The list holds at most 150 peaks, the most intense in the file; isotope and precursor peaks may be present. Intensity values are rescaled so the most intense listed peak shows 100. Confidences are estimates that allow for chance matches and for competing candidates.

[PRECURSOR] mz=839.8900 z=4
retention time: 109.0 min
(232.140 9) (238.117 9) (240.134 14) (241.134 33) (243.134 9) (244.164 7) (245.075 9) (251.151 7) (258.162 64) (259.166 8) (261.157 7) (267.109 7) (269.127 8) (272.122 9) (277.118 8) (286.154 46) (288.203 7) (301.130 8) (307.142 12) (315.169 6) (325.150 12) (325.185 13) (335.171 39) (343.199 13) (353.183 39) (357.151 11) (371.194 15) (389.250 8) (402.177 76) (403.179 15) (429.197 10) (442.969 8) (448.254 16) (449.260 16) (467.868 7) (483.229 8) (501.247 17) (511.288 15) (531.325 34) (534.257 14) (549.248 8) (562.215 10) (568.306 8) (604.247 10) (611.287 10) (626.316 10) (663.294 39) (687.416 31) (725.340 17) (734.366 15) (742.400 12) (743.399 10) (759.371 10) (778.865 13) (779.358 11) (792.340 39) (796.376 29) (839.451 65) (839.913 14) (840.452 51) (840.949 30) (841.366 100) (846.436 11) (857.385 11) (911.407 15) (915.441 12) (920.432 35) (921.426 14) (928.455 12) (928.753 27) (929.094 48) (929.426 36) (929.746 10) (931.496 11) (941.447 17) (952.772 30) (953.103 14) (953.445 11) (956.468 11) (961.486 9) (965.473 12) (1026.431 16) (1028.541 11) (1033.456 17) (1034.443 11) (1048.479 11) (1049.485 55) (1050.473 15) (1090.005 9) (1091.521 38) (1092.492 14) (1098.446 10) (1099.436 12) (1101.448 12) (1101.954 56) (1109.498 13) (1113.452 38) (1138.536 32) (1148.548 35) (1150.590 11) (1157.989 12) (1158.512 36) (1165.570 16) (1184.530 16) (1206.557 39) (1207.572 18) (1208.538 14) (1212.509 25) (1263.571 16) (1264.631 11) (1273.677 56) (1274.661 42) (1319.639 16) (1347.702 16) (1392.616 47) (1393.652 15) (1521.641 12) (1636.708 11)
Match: SQWVAPSSVVLHDEGQNEEDVEKEEETER at M+1 (fairly confident)
PTMs: none
Elemental formula: C140H215N39O57
Cleavages seen: 14 of 28
Protein match: Exosome complex exonuclease RRP44 (DIS3, Q9Y2L1)
Protein positions: 300-328
Protein's organism: Homo sapiens
Order not shown by the fragments: S1-W3, P6-V10, H12-N17, E26-R29
Peak labels: [(272.12, "internal PSS"), (286.15, "y2-H2O"), (371.19, "internal PSSV"), (402.18, "b3"), (403.18, "b3 isotope"), (483.23, "b4-H2O"), (501.25, "b4"), (534.26, "y4"), (663.29, "y5"), (759.37, "b14-H2O²⁺"), (792.34, "y6"), (920.43, "y7"), (928.75, "y24³⁺"), (929.09, "y24³⁺ isotope"), (929.43, "y24³⁺ 2nd isotope"), (941.45, "b25³⁺"), (1049.49, "y8"), (1101.45, "y18²⁺"), (1101.95, "y18²⁺ isotope"), (1148.55, "y9"), (1157.99, "y19²⁺"), (1263.57, "y10"), (1273.68, "b12-H2O"), (1274.66, "b12-NH3"), (1392.62, "y11"), (1521.64, "y12")]

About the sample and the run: The analysed material came from Homo sapiens. Conditions of this sample: material: colon mucosa biopsy (sigmoid); clinical group: healthy control; method: nanoLC C18, Q Exactive Plus, positive DDA, label-free. Digest: trypsin. Precursors were fragmented using HCD.